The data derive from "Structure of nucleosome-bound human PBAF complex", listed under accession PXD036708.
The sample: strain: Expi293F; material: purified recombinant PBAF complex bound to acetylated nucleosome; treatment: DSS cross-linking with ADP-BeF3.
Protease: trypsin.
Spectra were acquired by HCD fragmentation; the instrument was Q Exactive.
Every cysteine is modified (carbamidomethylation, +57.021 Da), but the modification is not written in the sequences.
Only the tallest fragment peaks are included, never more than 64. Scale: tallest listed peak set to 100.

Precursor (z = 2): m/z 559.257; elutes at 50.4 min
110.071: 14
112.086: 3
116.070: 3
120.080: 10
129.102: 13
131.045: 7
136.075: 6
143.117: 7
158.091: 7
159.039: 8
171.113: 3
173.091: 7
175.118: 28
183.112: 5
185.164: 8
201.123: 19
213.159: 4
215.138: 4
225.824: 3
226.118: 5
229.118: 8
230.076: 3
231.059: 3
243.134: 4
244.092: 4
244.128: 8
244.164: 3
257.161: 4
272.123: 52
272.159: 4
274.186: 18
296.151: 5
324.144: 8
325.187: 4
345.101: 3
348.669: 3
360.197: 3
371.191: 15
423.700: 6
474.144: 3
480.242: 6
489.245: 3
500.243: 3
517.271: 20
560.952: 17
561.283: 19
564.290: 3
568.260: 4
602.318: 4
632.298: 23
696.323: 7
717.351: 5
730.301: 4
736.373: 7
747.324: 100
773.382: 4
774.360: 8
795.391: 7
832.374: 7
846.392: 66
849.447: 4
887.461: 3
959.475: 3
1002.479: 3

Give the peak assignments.
m/z 112.086: Imm-R-NH3
m/z 131.045: a1
m/z 158.091: y1-NH3
m/z 159.039: b1
m/z 175.118: y1
m/z 185.164: internal IV-CO
m/z 201.123: internal EV-CO
m/z 213.159: internal IV
m/z 229.118: internal EV
m/z 230.076: internal DN
m/z 231.059: internal DD
m/z 244.092: internal NE
m/z 244.128: a2
m/z 257.161: y2-NH3
m/z 272.123: b2
m/z 274.186: y2
m/z 345.101: internal DDN
m/z 371.191: b3
m/z 423.700: y7(2+)
m/z 474.144: internal DDNE
m/z 480.242: y8(2+)
m/z 500.243: y4-NH3
m/z 517.271: y4
m/z 632.298: y5
m/z 730.301: y6-NH3
m/z 747.324: y6
m/z 846.392: y7
m/z 959.475: y8

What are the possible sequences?
1. [+43.0058]-DIVDDNEVR (85%)
2. other (15%)

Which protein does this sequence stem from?
AT-rich interactive domain-containing protein 2 (ARID2, Q68CP9), residues 239 to 247.

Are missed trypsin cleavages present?
No.

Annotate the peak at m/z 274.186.
m/z 274.186 = y2; the last 2 residues (VR), charge 1+.